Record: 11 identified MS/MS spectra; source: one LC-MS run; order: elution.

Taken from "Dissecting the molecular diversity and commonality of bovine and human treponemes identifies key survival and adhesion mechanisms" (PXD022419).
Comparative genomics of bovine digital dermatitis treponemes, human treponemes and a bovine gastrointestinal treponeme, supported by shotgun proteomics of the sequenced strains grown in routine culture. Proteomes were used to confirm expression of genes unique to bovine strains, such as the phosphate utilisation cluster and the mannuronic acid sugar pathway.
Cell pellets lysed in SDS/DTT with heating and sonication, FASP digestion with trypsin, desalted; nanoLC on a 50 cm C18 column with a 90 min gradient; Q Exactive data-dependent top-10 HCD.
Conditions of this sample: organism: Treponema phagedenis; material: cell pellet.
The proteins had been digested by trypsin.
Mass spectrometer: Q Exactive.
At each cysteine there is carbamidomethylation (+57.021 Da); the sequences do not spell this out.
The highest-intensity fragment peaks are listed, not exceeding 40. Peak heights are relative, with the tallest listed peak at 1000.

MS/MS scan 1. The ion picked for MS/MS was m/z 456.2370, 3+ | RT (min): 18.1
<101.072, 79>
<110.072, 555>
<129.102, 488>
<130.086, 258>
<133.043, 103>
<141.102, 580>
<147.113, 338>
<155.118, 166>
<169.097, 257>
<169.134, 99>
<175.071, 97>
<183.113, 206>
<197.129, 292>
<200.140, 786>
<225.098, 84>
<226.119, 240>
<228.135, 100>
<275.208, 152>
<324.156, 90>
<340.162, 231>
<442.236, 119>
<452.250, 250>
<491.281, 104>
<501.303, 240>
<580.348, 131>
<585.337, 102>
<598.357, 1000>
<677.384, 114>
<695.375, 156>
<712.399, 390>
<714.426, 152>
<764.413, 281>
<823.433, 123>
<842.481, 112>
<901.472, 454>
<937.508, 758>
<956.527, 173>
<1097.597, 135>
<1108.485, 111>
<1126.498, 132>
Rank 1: NIDSPQNPPEKK
Confidence: 0.99
Bond coverage: 7 of 11
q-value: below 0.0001
Order not fixed by the main ion series: N1-I2, D3-S4, P5-Q6, P9-E10
Peak assignments: y1 +K (147.11), y2 +K (275.21), y4 +PE (501.30), y5 +P (598.36), y6 +N (712.40), y8 +PQ (937.51), b2 +NI (228.14), y1-H2O (129.10), y1-NH3 (130.09), y5-H2O (580.35), y6-NH3 (695.38), y7-NH3 (823.43), a2 (200.14), internal PQ (226.12), internal PPE (324.16), internal PQN (340.16), internal PPEK (452.25), Imm-Q (101.07)

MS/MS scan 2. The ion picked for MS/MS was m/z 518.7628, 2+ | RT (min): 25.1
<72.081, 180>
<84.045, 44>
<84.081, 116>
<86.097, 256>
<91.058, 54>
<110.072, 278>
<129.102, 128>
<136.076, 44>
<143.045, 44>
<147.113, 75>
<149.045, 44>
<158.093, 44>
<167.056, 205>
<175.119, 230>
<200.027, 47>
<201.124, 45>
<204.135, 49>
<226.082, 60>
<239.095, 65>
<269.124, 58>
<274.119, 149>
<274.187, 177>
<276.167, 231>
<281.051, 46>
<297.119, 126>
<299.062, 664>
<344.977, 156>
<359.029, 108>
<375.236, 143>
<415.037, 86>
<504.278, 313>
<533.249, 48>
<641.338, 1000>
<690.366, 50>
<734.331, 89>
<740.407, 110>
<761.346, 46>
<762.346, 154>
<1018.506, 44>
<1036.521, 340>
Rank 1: (-17.03)-QNAVHESIR
Confidence: 0.99
Bond coverage: 6 of 8
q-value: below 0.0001
Order not fixed by the main ion series: Q1-N2, S7-I8
Peak assignments: y1 +R (175.12), y3 +SI (375.24), y4 +E (504.28), y5 +H (641.34), y6 +V (740.41), b2 +(-17.03)-QN (226.08), b3 +A (297.12), b5 +VH (533.25), y1-NH3 (158.09), a1 (84.05), a3 (269.12), parent (1036.52), internal SI (201.12), Imm-V (72.08), Imm-L/I (86.10), Imm-H (110.07)

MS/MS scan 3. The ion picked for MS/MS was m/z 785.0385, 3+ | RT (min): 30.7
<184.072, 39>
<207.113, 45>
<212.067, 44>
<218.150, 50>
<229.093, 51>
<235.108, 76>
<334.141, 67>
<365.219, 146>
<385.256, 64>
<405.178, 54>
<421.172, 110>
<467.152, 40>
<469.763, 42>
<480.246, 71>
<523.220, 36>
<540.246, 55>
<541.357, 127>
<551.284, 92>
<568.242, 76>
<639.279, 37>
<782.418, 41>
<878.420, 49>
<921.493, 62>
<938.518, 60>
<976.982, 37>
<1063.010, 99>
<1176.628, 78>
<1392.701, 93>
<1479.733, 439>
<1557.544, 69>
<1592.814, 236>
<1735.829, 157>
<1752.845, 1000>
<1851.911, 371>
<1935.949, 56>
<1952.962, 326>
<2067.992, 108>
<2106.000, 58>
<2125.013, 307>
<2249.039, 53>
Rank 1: NNGDTVCISSETHPNADRPLR
Confidence: 0.99
Bond coverage: 12 of 20
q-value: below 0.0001
Order not fixed by the main ion series: S10-E11, T12-H13, P14-D17, P19-R21
Peak assignments: y3 +PLR (385.26), y4 +R (541.36), y8 (938.52), y8^2 (469.76), y10 +TH (1176.63), y12 +SE (1392.70), y13 +S (1479.73), y14 +I (1592.81), y15 +C (1752.85), y16 +V (1851.91), y17 +T (1952.96), y17^2 (976.98), y18 +D (2067.99), y19 +G (2125.01), y19^2 (1063.01), b2 +NN (229.09), y8-NH3 (921.49), y15-NH3 (1735.83), y17-NH3 (1935.95), b2-NH3 (212.07)

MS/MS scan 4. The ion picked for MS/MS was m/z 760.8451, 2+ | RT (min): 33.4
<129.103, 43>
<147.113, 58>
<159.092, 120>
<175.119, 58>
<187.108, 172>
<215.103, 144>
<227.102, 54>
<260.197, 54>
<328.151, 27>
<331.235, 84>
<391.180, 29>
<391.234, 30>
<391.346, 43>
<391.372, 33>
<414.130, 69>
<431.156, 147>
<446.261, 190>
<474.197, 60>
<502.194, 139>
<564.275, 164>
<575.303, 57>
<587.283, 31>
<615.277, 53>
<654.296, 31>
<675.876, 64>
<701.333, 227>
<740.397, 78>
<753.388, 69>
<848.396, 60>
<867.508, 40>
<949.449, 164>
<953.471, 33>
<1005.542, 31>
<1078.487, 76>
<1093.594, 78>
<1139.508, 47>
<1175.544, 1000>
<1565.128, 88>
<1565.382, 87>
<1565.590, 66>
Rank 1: DVMPETFHSSNTR
Confidence: 0.99
Bond coverage: 8 of 12
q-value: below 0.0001
Order not fixed by the main ion series: D1-V2, S9-T12
Peak assignments: y1 +R (175.12), y5 (564.28), y6 +H (701.33), y7 +F (848.40), y8 +T (949.45), y9 +E (1078.49), y10 +P (1175.54), b2 +DV (215.10), a2 (187.11), internal PE (227.10), internal PET (328.15)

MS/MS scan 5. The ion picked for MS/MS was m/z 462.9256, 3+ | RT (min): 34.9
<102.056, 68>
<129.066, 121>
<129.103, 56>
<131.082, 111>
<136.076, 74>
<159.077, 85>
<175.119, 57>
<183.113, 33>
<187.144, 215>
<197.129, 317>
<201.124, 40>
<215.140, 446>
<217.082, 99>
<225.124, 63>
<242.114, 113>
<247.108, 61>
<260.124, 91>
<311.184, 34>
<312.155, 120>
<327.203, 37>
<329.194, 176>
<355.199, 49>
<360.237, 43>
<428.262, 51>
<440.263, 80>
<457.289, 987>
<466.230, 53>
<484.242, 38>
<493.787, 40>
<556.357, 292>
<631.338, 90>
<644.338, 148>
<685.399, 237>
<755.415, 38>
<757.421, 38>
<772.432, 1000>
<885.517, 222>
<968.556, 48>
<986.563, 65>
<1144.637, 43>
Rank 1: EISATLSEVPGRK
Confidence: 0.99
Bond coverage: 8 of 12
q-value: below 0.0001
Order not fixed by the main ion series: E1-I2, S3-A4, G11-K13
Peak assignments: y3 +GRK (360.24), y4 +P (457.29), y5 +V (556.36), y6 +E (685.40), y7 +S (772.43), y8 +L (885.52), y9 +T (986.56), y9^2 (493.79), y11 +SA (1144.64), y1-H2O (129.10), y4-NH3 (440.26), y9-H2O (968.56), b2-H2O (225.12), b3-H2O (312.16), b5-H2O (484.24), a1 (102.06), a2 (215.14), internal SA-CO (131.08), internal SA (159.08), internal IS-H2O (183.11), internal VP (197.13), internal IS (201.12), internal SE (217.08), internal SAT-H2O (242.11), internal SAT (260.12), internal PGR (311.18)

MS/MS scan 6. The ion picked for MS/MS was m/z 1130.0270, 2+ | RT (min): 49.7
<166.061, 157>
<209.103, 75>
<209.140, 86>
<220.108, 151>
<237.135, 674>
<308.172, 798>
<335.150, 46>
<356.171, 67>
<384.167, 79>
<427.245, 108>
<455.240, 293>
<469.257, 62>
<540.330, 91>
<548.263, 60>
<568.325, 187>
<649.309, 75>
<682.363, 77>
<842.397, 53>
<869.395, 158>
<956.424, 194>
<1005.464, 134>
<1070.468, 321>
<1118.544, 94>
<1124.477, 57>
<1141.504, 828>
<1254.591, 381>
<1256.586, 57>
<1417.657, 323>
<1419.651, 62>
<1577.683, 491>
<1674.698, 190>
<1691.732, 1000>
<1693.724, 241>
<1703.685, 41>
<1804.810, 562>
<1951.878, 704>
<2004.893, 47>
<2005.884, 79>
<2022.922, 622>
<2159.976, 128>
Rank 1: VHAFINCYIANSGYTNVCR
Confidence: 0.99
Bond coverage: 15 of 18
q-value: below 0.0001
Order not fixed by the main ion series: G13-Y14, N16-V17, C18-R19
Peak assignments: y2 +CR (335.15), y4 +NV (548.26), y5 +T (649.31), y7 +GY (869.40), y8 +S (956.42), y9 +N (1070.47), y10 +A (1141.50), y11 +I (1254.59), y12 +Y (1417.66), y13 +C (1577.68), y14 +N (1691.73), y15 +I (1804.81), y16 +F (1951.88), y17 +A (2022.92), y18 +H (2159.98), b2 +VH (237.14), b3 +A (308.17), b4 +F (455.24), b5 +I (568.33), b6 +N (682.36), b7 +C (842.40), b8 +Y (1005.46), b9 +I (1118.54), y10-NH3 (1124.48), y14-NH3 (1674.70), y17-H2O (2004.89), y17-NH3 (2005.88), a2 (209.14), a4 (427.25), a5 (540.33), internal HA (209.10), internal HAF (356.17), internal HAFI (469.26)

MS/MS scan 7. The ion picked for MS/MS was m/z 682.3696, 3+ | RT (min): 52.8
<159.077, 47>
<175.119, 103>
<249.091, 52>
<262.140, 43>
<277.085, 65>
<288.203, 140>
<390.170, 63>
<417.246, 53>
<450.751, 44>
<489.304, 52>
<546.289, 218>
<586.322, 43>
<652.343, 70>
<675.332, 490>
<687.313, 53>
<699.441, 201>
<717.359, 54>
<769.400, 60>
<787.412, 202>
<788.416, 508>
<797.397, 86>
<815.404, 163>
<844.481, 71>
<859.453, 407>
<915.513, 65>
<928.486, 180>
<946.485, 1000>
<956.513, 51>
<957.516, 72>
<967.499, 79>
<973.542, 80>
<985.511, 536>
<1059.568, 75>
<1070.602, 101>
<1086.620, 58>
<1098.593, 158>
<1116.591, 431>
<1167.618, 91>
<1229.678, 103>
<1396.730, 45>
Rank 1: TNKLEMITQATDPIGVSVK
Confidence: 0.90
Bond coverage: 5 of 18
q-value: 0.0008
Order not fixed by the main ion series: T1-E5, I7-A10, T11-D12, P13-I14, G15-K19
Peak assignments: y5 (489.30), y7 +PI (699.44), y9 +TD (915.51), b5 (586.32), b6 +M (717.36)
Further peaks fit a co-eluting peptide: KIEGHSYLGISALEEEIR, charge 3, m/z 682.03; its peaks: y1 (175.12), y2 (288.20), y3 (417.25), y4 (546.29), b6 (652.34), y5 (675.33), y6 (788.42), b7 (815.40), y7 (859.45), b8 (928.49), y8 (946.49), b9 (985.51), y9 (1059.57), b10 (1098.59), y10 (1116.59), y11 (1229.68)

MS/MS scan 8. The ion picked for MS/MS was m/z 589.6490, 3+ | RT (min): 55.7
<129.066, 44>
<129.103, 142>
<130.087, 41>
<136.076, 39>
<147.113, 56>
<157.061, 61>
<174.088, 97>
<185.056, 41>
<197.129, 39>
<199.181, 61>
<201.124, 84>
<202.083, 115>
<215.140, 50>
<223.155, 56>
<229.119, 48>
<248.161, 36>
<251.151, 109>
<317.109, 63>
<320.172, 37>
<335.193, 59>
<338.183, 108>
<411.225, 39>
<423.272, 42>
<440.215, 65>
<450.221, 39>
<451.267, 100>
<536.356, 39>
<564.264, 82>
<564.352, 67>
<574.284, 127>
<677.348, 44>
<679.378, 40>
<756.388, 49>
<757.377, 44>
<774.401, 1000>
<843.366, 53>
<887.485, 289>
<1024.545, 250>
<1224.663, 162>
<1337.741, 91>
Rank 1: NSDIISLHLPLNDSTK
Confidence: 0.99
Bond coverage: 13 of 15
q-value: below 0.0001
Order not fixed by the main ion series: N1-S2, S6-L7
Peak assignments: y1 +K (147.11), y2 +T (248.16), y3 +S (335.19), y4 +D (450.22), y5 +N (564.26), y6 +L (677.35), y7 +P (774.40), y8 +L (887.49), y9 +H (1024.55), y11 +SL (1224.66), y12 +I (1337.74), b2 +NS (202.08), b3 +D (317.11), y1-H2O (129.10), y1-NH3 (130.09), y7-H2O (756.39), y7-NH3 (757.38), b2-NH3 (185.06), a2 (174.09), internal IS (201.12), internal LH-CO (223.16), internal DI (229.12), internal LH (251.15), internal SLH-H2O (320.17), internal SLH (338.18), internal PLND (440.22), internal ISLH (451.27)

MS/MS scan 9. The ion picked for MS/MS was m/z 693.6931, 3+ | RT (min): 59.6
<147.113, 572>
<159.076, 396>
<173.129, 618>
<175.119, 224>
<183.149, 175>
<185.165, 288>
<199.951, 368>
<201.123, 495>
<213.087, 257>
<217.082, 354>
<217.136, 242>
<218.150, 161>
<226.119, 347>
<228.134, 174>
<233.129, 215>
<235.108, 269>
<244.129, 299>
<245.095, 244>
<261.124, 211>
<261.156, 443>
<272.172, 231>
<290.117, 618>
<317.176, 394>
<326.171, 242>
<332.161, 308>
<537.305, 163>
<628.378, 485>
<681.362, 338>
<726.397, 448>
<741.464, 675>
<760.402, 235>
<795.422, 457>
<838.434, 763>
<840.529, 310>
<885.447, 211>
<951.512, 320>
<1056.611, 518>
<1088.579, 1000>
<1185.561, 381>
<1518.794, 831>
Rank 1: TGMLGTPYAVHLTAEYLNK
Confidence: 0.99
Bond coverage: 9 of 18
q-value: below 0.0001
Order not fixed by the main ion series: T1-G2, L4-T6, P7-V10, T13-E15, Y16-L17
Peak assignments: y1 +K (147.11), y2 +N (261.16), y4 +YL (537.31), y7 +TAE (838.43), y8 +L (951.51), y9 +H (1088.58), y13 (1518.79), b2 +TG (159.08), b3 +M (290.12), y2-NH3 (244.13), internal PYA (332.16)
Further peaks fit a co-eluting peptide: SEISEVISPVLGR, charge 2, m/z 693.38; its peaks: y1 (175.12), b2 (217.08), y6 (628.38), y7 (741.46), y8 (840.53), y10 (1056.61)

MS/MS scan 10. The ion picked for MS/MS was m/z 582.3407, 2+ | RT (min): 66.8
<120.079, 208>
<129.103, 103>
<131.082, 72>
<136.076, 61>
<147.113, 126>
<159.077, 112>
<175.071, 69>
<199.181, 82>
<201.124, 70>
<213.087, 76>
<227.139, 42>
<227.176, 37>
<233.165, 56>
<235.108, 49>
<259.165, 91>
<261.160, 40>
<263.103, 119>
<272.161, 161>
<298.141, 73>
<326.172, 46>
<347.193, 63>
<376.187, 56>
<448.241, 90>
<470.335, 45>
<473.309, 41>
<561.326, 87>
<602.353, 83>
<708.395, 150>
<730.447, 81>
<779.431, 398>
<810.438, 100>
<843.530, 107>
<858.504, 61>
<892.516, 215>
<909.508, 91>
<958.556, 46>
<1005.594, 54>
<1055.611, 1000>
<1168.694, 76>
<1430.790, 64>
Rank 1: SALLAFLTAEK
Confidence: 0.99
Bond coverage: 8 of 10
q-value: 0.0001
Order not fixed by the main ion series: S1-A2, A9-E10
Peak assignments: y1 +K (147.11), y3 +AE (347.19), y4 +T (448.24), y5 +L (561.33), y6 +F (708.40), y7 +A (779.43), y8 +L (892.52), y9 +L (1005.59), b2 +SA (159.08), b3 +L (272.16), y1-H2O (129.10), a2 (131.08), Imm-F (120.08)
Further peaks fit a co-eluting peptide: DSIFDIPDIKENLVK, charge 3, m/z 582.65; its peaks: y4 (473.31), y5 (602.35), y6 (730.45), y7 (843.53), y8 (958.56), y9 (1055.61), y10 (1168.69), y12 (1430.79)

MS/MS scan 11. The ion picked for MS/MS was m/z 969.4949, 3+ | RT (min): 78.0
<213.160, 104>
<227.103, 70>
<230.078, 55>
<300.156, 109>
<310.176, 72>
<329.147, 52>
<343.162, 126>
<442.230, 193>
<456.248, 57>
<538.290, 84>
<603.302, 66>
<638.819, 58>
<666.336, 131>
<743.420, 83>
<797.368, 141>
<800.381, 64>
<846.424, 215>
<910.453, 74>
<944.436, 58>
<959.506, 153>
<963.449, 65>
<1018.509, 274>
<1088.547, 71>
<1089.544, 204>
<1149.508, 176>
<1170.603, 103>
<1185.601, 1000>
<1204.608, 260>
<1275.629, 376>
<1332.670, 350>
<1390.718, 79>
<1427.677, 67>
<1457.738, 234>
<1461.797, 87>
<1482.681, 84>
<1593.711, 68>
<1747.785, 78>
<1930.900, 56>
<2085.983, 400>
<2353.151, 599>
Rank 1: WTVAAHPSPAWALSVFPELGEEAAIEK
Confidence: 0.90
Bond coverage: 8 of 26
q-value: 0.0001
Order not fixed by the main ion series: W1-H6, P7-A10, W11-A12, L13-V15, G20-K27
Peak assignments: y8 (846.42), y9 +L (959.51), y10 +E (1088.55), y11 +P (1185.60), y12 +F (1332.67), b6 (666.34), b10 (1018.51), b12 +WA (1275.63), b14-H2O (1457.74), internal PE (227.10), internal ELG (300.16)